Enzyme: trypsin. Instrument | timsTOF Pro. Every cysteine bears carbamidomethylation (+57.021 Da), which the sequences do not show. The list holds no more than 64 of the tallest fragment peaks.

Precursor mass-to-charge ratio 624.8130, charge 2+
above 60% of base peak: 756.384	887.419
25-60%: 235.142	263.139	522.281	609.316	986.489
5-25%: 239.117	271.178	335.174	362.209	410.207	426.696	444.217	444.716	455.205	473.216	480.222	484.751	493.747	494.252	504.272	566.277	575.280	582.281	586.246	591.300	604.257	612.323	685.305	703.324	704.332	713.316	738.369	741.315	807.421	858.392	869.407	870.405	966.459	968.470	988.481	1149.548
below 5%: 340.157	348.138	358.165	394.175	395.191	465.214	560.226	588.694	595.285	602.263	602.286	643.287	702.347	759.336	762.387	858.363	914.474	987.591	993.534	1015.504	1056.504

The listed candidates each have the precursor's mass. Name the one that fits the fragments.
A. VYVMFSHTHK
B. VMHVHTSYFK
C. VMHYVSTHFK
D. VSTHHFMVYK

A
Counting the matched b and y ions gives 11 for A, 2 for B, 2 for C and 2 for D.

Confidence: 0.99
Peak labels:
  235.142 a2
  263.139 b2
  362.209 b3
  444.217 y7^2+
  473.216 int FSHT
  484.751 y8-H2O^2+
  493.747 y8^2+
  504.272 y4-H2O
  522.281 y4
  566.277 y9-H2O^2+
  575.280 y9^2+
  591.300 y5-H2O
  609.316 y5
  738.369 y6-H2O
  756.384 y6
  869.407 y7-H2O
  870.405 y7-NH3
  887.419 y7
  968.470 y8-H2O
  986.489 y8
  1149.548 y9